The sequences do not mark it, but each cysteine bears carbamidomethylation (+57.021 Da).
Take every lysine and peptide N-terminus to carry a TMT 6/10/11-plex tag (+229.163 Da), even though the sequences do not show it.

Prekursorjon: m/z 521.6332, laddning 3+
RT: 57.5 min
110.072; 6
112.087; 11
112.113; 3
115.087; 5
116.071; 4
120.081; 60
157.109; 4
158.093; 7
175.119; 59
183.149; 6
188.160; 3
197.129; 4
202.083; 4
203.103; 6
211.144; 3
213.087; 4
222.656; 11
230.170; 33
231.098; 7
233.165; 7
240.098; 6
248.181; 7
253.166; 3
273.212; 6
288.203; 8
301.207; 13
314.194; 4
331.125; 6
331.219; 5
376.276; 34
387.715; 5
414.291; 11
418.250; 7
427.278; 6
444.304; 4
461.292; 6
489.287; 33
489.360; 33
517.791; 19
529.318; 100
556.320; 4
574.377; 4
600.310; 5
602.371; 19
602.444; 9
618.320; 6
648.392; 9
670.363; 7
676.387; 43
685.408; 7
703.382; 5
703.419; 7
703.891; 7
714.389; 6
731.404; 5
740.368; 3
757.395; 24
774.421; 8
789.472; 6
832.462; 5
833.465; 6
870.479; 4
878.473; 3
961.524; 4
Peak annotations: 112.087 = immonium R-NH3, 120.081 = immonium F, 157.109 = y1-H2O, 158.093 = y1-NH3, 175.119 = y1, 202.083 = SN internal, 222.656 = y3 2+, 230.170 = tag ion, 273.212 = a1, 301.207 = b1, 314.194 = y2-NH3, 331.125 = SNE internal, 331.219 = y2, 387.715 = y6 2+, 414.291 = b2, 427.278 = y3-NH3, 444.304 = y3, 517.791 = y8 2+, 529.318 = b3, 556.320 = y4-NH3, 648.392 = a4, 670.363 = y5-NH3, 676.387 = b4, 757.395 = y6-NH3, 774.421 = y6, 789.472 = b5, 870.479 = y7-NH3
Suggested sequence: ALDFISNEIRR
Probability: 0.99
Modified residues: only the fixed ones; Matched intensity: 61%; Cleavages seen: 8 of 10; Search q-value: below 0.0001; Source protein: Prepilin-type N-terminal cleavage/methylation domain-containing protein (SEA0045, Q8GIS7); Location: 74-84; Species: Synechococcus elongatus

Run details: The biological source of the sample is Synechococcus elongatus PCC 7942 = FACHB-805. Experimental condition: strain: PCC 7942. Protein cleavage by trypsin. Data acquired on Q Exactive HF.